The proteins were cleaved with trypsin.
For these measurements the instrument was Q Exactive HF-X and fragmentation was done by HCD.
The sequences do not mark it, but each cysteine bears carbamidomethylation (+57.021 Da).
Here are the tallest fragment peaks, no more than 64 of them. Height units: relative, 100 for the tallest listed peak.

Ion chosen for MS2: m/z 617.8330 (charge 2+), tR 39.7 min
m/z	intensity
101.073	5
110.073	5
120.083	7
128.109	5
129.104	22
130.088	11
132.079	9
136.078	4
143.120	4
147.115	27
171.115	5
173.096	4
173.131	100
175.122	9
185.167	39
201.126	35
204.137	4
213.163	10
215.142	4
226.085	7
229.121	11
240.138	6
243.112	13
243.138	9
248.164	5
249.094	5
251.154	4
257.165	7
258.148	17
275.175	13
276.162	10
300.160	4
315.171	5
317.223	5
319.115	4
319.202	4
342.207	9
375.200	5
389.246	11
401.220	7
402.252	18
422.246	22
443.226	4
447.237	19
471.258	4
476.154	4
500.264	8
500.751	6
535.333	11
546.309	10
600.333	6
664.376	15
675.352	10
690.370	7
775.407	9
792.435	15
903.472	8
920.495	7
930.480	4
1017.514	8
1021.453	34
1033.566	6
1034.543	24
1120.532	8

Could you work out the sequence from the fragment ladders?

Taking the precursor at m/z 617.8330 with its charge of 2+, we get a neutral mass of 1233.651 Da.

y ladder, read from the C-terminal end, beginning with water plus a proton (19.018):
y1 147.115: +128.097 = K
y2 275.175: +128.060 = Q
y3 422.246: +147.071 = F
y4 535.333: +113.087 = L/I
y5 664.376: +129.043 = E
y6 792.435: +128.059 = Q
y7 920.495: +128.060 = Q
y8 1034.543: +114.048 = N
MH+ exceeds the last y ion by 200.12, corresponding to a gap that could be L/I + S, or T + V

b series, N-terminal end first, starting from the mass of a proton (1.007):
b2 201.126: +200.119 = a gap that could be L/I + S, or T + V
b3 315.171: +114.045 = N
b4 443.226: +128.055 = Q

What the steps support is [200.119 Da]NQQELFQK; they leave the rest open. L = Leu or Ile.

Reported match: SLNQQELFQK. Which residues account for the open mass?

- SL: calculated 200.116, observed 200.119
The peptide's calculated mass is 1233.635 Da.

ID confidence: 99%
Peaks accounted for: 173.131 [a2], 201.126 [b2], 147.115 [y1], 1034.543 [y8], 422.246 [y3], 129.104 [y1-H2O], 258.148 [y2-NH3], 792.435 [y6], 664.376 [y5], 275.175 [y2], 243.112 [internal-NQ], 535.333 [y4], 130.088 [y1-NH3], 775.407 [y6-NH3], 243.138 [internal-EL], 903.472 [y7-NH3], 1017.514 [y8-NH3], 120.083 [imm F], 920.495 [y7], 257.165 [y2-H2O], 315.171 [b3], 101.073 [imm Q], 443.226 [b4], 215.142 [internal-EL-CO]